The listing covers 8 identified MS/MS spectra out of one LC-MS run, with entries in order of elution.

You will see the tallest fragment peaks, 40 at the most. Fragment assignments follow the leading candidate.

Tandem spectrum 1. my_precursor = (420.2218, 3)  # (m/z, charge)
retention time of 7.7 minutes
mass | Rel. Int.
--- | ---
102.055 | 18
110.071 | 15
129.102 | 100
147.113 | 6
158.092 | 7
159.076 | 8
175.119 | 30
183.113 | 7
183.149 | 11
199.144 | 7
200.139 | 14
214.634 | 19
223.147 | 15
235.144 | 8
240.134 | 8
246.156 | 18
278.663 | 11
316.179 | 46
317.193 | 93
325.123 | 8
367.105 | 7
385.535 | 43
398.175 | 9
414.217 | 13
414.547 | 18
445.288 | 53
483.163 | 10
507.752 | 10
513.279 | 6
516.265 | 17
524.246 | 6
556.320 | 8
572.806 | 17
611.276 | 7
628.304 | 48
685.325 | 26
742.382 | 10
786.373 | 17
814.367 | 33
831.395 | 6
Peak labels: 317.19 [y3]; 445.29 [y4]; 628.30 [b5]; 316.18 [y6++]; 814.37 [b7]; 175.12 [y1]; 685.33 [b6]; 214.63 [y4-NH3++]; 102.06 [imm. E]; 414.55 [precursor-NH3+++]; 246.16 [y2]; 786.37 [a7]; 572.81 [y10++]; 516.27 [y9++]; 223.15 [y4++]; 200.14 [a2]; 414.22 [precursor-H2O+++]; 278.66 [y5-H2O++]; 507.75 [y9-NH3++]; 556.32 [y5-H2O]; 611.28 [b5-NH3]; 158.09 [y1-NH3]; 513.28 [b4]
Best candidate: NLREDGEKAAR (confidence 99%)
Chemical formula: C50H87N19O19
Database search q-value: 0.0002

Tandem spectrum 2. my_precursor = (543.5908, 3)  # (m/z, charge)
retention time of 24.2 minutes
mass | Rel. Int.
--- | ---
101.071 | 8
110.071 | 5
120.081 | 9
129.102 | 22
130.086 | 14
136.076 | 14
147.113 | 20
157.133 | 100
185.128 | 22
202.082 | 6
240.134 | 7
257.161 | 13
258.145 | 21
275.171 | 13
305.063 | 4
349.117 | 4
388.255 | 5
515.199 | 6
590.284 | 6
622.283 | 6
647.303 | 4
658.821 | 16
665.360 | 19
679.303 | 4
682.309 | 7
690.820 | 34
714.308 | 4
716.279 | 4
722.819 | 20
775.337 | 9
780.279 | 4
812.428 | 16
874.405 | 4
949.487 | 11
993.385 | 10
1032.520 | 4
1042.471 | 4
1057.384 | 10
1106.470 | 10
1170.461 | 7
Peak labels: 157.13 [a2]; 690.82 [y12-CH4SO++]; 185.13 [b2]; 129.10 [y1-H2O]; 258.15 [y2-NH3]; 147.11 [y1]; 722.82 [y12++]; 665.36 [y6]; 812.43 [y7]; 136.08 [imm. Y]; 130.09 [y1-NH3]; 275.17 [y2]; 257.16 [y2-H2O]; 949.49 [y8]; 120.08 [imm. F]; 101.07 [imm. Q]; 590.28 [y10-CH4SO++]; 622.28 [y10++]; 202.08 [internal-SN]; 388.26 [y3]; 110.07 [imm. H]; 647.30 [y11-CH4SO++]; 349.12 [internal-SNM(+15.99)]; 1032.52 [y9-CH4SO]; 679.30 [y11++]; 714.31 [y12-NH3++]
Best candidate: ALSNM(+15.99)M(+15.99)HFGGYIQK (confidence 99%)
Chemical formula: C71H109N19O21S2
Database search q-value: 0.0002
From protein: Troponin T, cardiac muscle (TNNT2, P45379)

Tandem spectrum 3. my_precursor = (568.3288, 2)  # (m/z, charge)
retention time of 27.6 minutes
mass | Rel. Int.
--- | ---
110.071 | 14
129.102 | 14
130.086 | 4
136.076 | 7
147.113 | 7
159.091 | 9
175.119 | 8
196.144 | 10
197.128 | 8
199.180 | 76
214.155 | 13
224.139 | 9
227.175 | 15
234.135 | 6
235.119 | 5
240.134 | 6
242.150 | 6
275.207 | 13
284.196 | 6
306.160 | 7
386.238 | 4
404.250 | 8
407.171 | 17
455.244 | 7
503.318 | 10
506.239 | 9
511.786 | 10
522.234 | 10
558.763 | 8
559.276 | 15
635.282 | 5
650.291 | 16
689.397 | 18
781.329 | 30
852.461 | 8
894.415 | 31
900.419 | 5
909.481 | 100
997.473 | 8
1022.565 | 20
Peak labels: 909.48 [y7]; 199.18 [a2]; 1022.57 [y8]; 689.40 [y5]; 407.17 [internal-GYW]; 227.18 [b2]; 129.10 [y1-H2O]; 275.21 [y2]; 503.32 [y4]; 511.79 [y8++]; 506.24 [internal-GYWV]; 159.09 [imm. W]; 404.25 [y3]; 852.46 [y6]; 147.11 [y1]; 136.08 [imm. Y]; 455.24 [y7++]; 284.20 [b3]; 386.24 [y3-H2O]; 130.09 [y1-NH3]
Best candidate: IIGYWVEKK (confidence 99%)
Chemical formula: C56H86N12O13
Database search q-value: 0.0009
From protein: Titin (TTN, Q8WZ42)
Apparently also in the isolation window: QLIMQSEMR, charge 2, m/z 568.28; its peaks: 175.12 [y1]; 242.15 [b2]; 306.16 [y2]; 522.23 [y4]; 650.29 [y5]; 781.33 [y6]; 894.42 [y7]

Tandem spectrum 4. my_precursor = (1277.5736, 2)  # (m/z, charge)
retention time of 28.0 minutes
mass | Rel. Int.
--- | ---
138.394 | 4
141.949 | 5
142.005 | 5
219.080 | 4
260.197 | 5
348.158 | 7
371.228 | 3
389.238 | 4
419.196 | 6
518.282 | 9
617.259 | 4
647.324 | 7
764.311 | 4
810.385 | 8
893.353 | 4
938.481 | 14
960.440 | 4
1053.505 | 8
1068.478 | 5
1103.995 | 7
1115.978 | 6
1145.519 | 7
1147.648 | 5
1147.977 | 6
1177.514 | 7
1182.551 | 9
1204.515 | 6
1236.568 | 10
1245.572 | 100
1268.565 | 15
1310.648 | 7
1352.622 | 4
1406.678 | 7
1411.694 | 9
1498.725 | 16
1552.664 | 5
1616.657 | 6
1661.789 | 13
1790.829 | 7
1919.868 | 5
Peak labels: 1245.57 [precursor-CH4SO++]; 1498.73 [y12]; 1268.57 [precursor-H2O++]; 938.48 [y7]; 1661.79 [y13]; 1411.69 [y11]; 518.28 [y4]; 1182.55 [y9]; 1053.51 [y8]; 810.39 [y6]; 1104.00 [y18++]; 348.16 [b3]; 1790.83 [y14]; 1310.65 [y10]; 1177.51 [y19++]; 1145.52 [y19-CH4SO++]; 647.32 [y5]; 1616.66 [b14]; 1204.52 [b20++]; 1147.98 [b19++]; 419.20 [b4]; 1919.87 [y15]; 260.20 [y2]; 1068.48 [y17++]; 1552.66 [b14-CH4SO]; 219.08 [internal-M(+15.99)A]; 893.35 [b8]; 389.24 [y3]; 960.44 [y15++]; 617.26 [b6-H2O]; 764.31 [b7]; 371.23 [y3-H2O]
Best candidate: SLM(+15.99)ASEEEYSTKEDKYEEEIK (confidence 99%)
Chemical formula: C108H168N24O45S
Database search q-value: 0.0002

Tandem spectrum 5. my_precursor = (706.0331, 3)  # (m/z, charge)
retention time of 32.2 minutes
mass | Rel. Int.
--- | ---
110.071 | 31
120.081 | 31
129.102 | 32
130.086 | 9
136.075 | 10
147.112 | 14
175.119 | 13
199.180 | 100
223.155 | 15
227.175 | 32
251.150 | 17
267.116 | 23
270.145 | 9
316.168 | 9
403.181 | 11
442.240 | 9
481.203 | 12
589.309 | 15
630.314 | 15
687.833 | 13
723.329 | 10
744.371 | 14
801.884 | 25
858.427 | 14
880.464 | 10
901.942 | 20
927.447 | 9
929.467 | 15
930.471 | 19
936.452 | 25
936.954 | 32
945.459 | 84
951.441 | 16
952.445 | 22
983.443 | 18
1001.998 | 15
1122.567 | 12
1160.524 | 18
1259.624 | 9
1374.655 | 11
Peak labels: 199.18 [a2]; 945.46 [y16++]; 227.18 [b2]; 129.10 [y1-H2O]; 936.95 [y16-H2O++ iso1]; 110.07 [imm. H]; 120.08 [imm. F]; 936.45 [y16-H2O++]; 801.88 [y13++]; 901.94 [y15++]; 630.31 [y10++]; 589.31 [y5]; 1002.00 [y17++]; 744.37 [y12++]; 858.43 [y14++]; 147.11 [y1]; 687.83 [y11++]; 481.20 [internal-DIDH]; 1122.57 [y9]; 403.18 [internal-SSLD]; 1374.66 [y11]; 880.46 [y7]; 136.08 [imm. Y]; 1259.62 [y10]; 130.09 [y1-NH3]; 442.24 [y4]
Best candidate: LLSSLDIDHNQYKFGHTK (confidence 99%)
Chemical formula: C95H146N26O29
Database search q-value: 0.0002

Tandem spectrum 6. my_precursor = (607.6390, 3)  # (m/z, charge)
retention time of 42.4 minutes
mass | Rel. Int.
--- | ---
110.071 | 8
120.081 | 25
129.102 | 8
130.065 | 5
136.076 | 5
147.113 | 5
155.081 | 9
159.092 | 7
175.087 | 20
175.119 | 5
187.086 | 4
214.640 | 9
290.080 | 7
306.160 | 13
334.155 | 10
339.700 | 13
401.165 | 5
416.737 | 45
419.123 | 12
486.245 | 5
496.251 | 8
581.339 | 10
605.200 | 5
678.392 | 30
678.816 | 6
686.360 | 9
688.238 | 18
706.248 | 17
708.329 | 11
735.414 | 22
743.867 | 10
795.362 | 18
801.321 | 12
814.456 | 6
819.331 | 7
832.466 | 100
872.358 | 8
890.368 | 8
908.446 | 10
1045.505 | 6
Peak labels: 832.47 [y8]; 416.74 [y8++]; 678.39 [y6]; 735.41 [y7]; 688.24 [b5-H2O]; 706.25 [b5]; 339.70 [y6++]; 419.12 [b3]; 801.32 [b6-H2O]; 581.34 [y5]; 155.08 [internal-PG]; 872.36 [b7-H2O]; 110.07 [imm. H]; 890.37 [b7]; 129.10 [y1-H2O]; 819.33 [b6]; 290.08 [b2]; 159.09 [imm. W]; 814.46 [y8-H2O]; 486.25 [internal-PGPPH]; 147.11 [y1]; 605.20 [b4]
Best candidate: C(+57.02)EEWTIAVPGPPHSLK (confidence 99%)
Chemical formula: C82H125N21O24S
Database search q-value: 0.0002
From protein: Myomesin-1 (MYOM1, P52179)

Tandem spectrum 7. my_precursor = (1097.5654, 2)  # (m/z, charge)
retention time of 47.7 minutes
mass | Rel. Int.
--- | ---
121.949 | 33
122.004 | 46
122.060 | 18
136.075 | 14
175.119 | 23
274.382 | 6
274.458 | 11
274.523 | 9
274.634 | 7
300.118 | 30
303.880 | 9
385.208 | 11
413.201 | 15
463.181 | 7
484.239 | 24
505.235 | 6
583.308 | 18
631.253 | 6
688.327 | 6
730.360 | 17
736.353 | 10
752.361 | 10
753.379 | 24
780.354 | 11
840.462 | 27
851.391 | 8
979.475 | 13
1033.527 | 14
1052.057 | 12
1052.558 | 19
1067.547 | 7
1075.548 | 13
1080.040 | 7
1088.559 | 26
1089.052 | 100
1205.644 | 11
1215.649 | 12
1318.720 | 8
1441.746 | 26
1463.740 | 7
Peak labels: 1089.05 [precursor-NH3++]; 1088.56 [precursor-H2O++]; 1441.75 [y12]; 753.38 [b6]; 175.12 [y1]; 136.08 [imm. Y]; 979.48 [b8]; 1215.65 [y10]; 1205.64 [b10]; 736.35 [b6-NH3]; 1318.72 [b11]
Best candidate: RTHC(+57.02)VVPELIIGNGYYFR (confidence 90%)
Chemical formula: C100H152N28O26S
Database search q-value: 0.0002
From protein: Myosin-binding protein C, cardiac-type (MYBPC3, Q14896)

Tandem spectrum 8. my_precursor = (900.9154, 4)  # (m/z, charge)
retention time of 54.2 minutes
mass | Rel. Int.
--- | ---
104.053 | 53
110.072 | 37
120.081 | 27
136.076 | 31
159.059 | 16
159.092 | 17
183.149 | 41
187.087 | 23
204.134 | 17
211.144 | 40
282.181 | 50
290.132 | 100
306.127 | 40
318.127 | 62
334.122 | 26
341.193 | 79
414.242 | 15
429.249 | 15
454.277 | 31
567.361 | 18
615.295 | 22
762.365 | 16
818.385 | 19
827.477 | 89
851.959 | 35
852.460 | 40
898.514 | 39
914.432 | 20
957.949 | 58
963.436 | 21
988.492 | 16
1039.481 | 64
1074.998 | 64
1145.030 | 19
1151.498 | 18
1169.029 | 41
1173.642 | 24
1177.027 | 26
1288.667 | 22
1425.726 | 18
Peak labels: 827.48 [y7]; 341.19 [y3]; 1039.48 [y17++]; 1075.00 [y18++]; 957.95 [y16++]; 104.05 [imm. M]; 282.18 [internal-PLA]; 1169.03 [y20++]; 183.15 [internal-PL-CO]; 211.14 [internal-PL]; 306.13 [a2]; 898.51 [y8]; 110.07 [imm. H]; 454.28 [y4]; 136.08 [imm. Y]; 120.08 [imm. F]; 334.12 [b2]; 1173.64 [y10]; 1288.67 [y11]; 615.30 [b5]; 963.44 [b9]; 914.43 [y15++]; 1151.50 [b11]; 567.36 [y5]; 1425.73 [y12]; 159.09 [imm. W]; 204.13 [y2]; 762.37 [b6]; 414.24 [y7++]; 429.25 [internal-PLAF]
Best candidate: M(+15.99)WPLAFGSGMGLGMAYSNC(+57.02)QHDFQAPYLLHGK (confidence 99%)
Chemical formula: C162H234N42O44S4
From protein: MICOS complex subunit MIC10 (MICOS10, Q5TGZ0)

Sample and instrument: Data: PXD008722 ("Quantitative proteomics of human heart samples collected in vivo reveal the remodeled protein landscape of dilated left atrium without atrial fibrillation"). The sample derives from Homo sapiens. Experimental condition: material: right atrium biopsy; clinical group: mitral valve regurgitation; fraction: 6. Digestion enzyme: trypsin. Acquisition: HCD on Q Exactive.